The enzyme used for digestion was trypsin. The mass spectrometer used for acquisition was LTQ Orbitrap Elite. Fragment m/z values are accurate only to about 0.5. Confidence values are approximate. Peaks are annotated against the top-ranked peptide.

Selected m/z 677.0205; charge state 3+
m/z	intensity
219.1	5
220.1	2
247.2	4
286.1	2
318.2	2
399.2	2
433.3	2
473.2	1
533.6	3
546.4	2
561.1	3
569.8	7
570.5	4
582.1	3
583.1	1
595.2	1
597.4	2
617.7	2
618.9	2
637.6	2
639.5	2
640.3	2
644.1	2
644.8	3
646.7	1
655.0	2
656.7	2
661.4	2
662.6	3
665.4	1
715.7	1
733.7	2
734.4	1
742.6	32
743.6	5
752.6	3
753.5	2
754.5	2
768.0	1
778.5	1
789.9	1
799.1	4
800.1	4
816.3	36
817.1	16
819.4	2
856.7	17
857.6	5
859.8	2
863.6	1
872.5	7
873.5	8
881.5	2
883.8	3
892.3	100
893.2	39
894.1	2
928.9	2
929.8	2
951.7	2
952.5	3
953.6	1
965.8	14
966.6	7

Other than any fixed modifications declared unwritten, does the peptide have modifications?
No.

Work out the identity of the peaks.
742.6 y12²⁺
799.1 y13²⁺
856.7 y14²⁺
892.3 y15²⁺
965.8 y16²⁺
247.2 b2
433.3 b4
873.5 b15²⁺
219.1 a2

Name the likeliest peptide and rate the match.
VFADIYSLEEHLSLQHK (prob. 99%)

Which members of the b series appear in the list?
b2, b4 and b15.

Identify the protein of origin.
REH2-associated factor 1 (H2F1, Q585P3), residues 414 to 430.